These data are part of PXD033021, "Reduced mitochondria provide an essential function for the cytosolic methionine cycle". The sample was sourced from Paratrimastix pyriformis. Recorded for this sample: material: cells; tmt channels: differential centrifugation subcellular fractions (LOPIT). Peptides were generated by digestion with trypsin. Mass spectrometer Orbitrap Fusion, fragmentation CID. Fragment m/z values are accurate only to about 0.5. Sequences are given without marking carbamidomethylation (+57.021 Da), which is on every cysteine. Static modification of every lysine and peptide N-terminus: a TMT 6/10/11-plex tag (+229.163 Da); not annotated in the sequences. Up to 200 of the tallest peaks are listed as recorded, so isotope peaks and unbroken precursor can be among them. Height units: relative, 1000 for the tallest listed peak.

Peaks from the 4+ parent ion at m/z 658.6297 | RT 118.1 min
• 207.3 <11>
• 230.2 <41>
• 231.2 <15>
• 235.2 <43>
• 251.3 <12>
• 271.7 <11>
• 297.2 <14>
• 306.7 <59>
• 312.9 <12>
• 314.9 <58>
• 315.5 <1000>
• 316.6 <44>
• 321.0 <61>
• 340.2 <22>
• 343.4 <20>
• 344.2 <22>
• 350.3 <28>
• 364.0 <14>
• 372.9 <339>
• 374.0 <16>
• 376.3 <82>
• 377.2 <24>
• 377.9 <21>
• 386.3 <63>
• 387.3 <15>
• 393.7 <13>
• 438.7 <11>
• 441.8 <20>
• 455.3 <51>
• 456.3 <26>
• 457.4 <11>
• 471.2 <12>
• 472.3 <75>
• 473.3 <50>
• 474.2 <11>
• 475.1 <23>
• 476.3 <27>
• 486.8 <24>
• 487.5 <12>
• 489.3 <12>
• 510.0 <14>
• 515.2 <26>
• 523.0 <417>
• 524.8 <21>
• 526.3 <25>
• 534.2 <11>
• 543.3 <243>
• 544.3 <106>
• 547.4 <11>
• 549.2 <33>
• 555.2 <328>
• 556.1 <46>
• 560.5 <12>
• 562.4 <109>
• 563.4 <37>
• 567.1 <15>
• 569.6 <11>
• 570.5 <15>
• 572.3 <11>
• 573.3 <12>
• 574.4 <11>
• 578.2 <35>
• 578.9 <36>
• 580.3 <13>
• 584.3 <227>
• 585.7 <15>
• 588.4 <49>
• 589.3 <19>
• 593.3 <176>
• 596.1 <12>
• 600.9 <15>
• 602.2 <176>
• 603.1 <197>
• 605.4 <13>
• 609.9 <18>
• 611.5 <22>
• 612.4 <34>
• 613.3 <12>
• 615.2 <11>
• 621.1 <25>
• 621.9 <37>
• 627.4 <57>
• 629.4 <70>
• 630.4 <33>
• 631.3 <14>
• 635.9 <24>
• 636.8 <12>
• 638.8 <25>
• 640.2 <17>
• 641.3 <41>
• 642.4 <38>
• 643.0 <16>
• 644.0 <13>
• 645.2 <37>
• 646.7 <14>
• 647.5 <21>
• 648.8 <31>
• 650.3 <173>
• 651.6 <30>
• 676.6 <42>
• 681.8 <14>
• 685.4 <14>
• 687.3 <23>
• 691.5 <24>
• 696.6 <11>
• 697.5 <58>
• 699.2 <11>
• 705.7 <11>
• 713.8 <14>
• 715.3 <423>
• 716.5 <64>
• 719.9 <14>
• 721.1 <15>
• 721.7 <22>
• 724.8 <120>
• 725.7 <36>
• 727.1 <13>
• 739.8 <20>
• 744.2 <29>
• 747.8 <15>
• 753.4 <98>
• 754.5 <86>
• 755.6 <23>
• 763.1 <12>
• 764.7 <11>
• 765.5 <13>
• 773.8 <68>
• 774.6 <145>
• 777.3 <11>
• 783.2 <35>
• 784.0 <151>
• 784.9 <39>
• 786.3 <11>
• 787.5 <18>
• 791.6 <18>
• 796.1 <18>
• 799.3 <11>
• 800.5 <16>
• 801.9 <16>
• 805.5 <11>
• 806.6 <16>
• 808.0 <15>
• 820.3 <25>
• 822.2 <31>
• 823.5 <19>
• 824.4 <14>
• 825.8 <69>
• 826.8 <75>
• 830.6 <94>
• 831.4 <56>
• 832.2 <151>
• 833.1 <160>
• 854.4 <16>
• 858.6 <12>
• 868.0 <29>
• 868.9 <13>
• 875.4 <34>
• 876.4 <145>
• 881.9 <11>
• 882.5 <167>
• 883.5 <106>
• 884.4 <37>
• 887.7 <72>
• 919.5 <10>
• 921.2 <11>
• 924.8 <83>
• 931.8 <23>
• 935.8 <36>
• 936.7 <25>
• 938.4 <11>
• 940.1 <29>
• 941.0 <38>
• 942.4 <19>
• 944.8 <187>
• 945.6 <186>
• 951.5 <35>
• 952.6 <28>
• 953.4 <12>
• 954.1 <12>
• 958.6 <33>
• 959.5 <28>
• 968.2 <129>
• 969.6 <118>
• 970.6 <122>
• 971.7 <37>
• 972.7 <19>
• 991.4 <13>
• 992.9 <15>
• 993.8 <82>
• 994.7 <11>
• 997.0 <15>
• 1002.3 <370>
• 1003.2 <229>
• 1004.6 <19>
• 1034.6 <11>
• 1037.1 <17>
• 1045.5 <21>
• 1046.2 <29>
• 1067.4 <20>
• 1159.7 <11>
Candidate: LEAPIESPHIMVLIDDPKR
Certainty: 0.99
Not ruled out: none in contention
PTMs: only the fixed ones; Matched intensity: 46%; Cleavages seen: 11 of 18; Taxon: Paratrimastix pyriformis; Observed mass: 2630.490 Da
Fragment matches: y3 at 629.4 | y4++ at 372.9 | y10++ at 715.3 | y11+++ at 523.0 | y12++ at 832.2 | y12+++ at 555.2 | y13+++ at 584.3 | b2 at 472.3 | b3 at 543.3 | b5 at 753.4 | b6 at 882.5 | b7 at 969.6 | b9++ at 602.2 | b11++ at 724.8 | b13++ at 830.6 | b15++ at 944.8 | b16++ at 1002.3 | y3++ or a1 at 315.5 | b9-H2O++ or y8++ at 593.3 | b3 M+1 at 544.3 | y3 M+1 at 630.4 | b6 M+1 at 883.5